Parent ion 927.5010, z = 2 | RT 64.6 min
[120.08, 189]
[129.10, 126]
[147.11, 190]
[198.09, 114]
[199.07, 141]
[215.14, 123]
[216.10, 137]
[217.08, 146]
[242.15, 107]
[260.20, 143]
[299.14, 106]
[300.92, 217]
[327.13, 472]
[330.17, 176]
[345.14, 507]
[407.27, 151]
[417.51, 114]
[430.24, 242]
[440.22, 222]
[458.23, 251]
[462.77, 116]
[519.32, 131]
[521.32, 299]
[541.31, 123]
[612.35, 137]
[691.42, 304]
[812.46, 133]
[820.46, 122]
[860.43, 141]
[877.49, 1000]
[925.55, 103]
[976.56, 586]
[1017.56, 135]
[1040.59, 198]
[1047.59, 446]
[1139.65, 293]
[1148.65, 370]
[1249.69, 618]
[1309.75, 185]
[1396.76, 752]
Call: GASEIFTTAVGEGINFLK
Probability: 99%
Competing matches: none
PTMs: none | Chemical formula: C84H132N20O27 | Mass error: +16.4 ppm | Explained intensity: 78% | Cleavages seen: 14 of 17 | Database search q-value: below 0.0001 | Precursor neutral mass: 1852.987 Da
Annotation: 147.11 -> y1 | 260.20 -> y2 | 407.27 -> y3 | 521.32 -> y4 | 691.42 -> y6 | 820.46 -> y7 | 877.49 -> y8 | 976.56 -> y9 | 1047.59 -> y10 | 1148.65 -> y11 | 1249.69 -> y12 | 1396.76 -> y13 | 216.10 -> b3 | 345.14 -> b4 | 458.23 -> b5 | 129.10 -> y1-18 | 198.09 -> b3-18 | 327.13 -> b4-18 | 440.22 -> b5-18 | 860.43 -> b9-18 | 430.24 -> a5 | 199.07 -> int SE-18 | 217.08 -> int SE | 330.17 -> int SEI | 120.08 -> immonium F

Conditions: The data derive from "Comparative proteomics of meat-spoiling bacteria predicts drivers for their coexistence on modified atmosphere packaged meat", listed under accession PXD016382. Sample details: material: bacterial cells; medium: meat simulation medium; time: exponential growth phase. Digestion: trypsin. Data were collected with HCD fragmentation on Q Exactive HF-X.